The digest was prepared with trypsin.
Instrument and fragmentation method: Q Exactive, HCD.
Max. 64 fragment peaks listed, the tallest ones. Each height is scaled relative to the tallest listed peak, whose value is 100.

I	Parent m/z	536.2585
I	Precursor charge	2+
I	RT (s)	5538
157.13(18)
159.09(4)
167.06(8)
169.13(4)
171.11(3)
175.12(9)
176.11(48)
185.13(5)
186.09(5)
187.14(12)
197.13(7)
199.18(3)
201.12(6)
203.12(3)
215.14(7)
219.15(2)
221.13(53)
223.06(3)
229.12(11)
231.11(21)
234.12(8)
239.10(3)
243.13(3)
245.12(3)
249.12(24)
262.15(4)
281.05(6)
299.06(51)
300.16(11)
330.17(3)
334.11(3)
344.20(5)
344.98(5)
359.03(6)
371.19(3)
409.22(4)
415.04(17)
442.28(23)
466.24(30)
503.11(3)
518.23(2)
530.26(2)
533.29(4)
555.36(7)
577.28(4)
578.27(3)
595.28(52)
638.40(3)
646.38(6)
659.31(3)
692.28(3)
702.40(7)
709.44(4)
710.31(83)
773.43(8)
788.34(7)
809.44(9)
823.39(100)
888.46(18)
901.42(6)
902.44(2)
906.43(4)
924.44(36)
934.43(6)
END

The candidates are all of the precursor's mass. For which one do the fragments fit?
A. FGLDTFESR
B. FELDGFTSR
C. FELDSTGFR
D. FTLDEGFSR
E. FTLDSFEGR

(D)
Matching b and y ions: 3 for A, 3 for B, 2 for C, 9 for D and 6 for E.

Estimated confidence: 0.99
Fragment ions: 823.39 y(7); 710.31 y(6); 221.13 a(2); 595.28 y(5); 924.44 y(8); 466.24 y(4); 249.12 b(2); 231.11 b(2)-H2O; 187.14 TL-CO internal; 229.12 LD internal; 175.12 y(1); 197.13 TL-H2O internal; 215.14 TL internal; 201.12 LD-CO internal; 344.20 b(3)-H2O; 577.28 y(5)-H2O; 906.43 y(8)-H2O; 409.22 y(3); 262.15 y(2); 330.17 TLD internal; 245.12 y(2)-NH3
Probably co-isolated: AIDAM[Oxidation]IPIGR (2+), giving 185.13 b(2); 300.16 b(3); 371.19 b(4); 442.28 y(4); 518.23 b(5); 555.36 y(5); 702.40 y(6); 773.43 y(7); 888.46 y(8)